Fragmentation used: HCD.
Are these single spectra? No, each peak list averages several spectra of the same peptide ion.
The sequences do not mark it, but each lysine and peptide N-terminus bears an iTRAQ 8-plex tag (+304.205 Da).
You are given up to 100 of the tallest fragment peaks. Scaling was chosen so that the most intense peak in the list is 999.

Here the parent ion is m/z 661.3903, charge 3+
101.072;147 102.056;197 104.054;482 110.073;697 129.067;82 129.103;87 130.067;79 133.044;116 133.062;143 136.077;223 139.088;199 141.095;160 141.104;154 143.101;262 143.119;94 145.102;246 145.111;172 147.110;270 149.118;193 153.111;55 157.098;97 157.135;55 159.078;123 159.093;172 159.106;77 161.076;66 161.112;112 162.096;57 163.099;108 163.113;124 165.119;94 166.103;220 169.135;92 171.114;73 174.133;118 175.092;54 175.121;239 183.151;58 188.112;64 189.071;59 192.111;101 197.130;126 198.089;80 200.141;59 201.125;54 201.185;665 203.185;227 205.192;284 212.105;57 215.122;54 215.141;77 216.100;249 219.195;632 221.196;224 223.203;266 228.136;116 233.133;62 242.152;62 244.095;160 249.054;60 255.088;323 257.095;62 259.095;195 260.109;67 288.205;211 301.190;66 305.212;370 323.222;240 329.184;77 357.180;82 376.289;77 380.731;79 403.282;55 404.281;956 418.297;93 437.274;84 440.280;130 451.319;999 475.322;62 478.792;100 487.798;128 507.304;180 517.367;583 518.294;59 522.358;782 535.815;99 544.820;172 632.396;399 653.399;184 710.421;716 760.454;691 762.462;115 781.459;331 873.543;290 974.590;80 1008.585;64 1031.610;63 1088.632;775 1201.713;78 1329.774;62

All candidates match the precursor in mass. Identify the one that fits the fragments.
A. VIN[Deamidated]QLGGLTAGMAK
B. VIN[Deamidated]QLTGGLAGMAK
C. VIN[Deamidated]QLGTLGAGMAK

The answer is VIN[Deamidated]QLTGGLAGMAK, option B. Tally of matched b and y ions: 12 for A, 16 for B and 13 for C.

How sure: 99%
Peak assignments: 101.072 (imm Q), 104.054 (imm M), 198.089 (internal TGG-H2O), 216.100 (internal TGG), 228.136 (internal GGL), 242.152 (internal GLA), 260.109 (internal AGM), 305.212 (tag ion), 329.184 (internal LTGG), 357.180 (internal IN[Deamidated]Q), 376.289 (a1+), 404.281 (b1+), 451.319 (y1+), 517.367 (b2+), 522.358 (y2+), 632.396 (b3+), 653.399 (y3+), 710.421 (y4+), 760.454 (b4+), 781.459 (y5+), 873.543 (b5+), 974.590 (b6+), 1008.585 (y8+), 1031.610 (b7+), 1088.632 (b8+), 1201.713 (b9+), 1329.774 (b11+)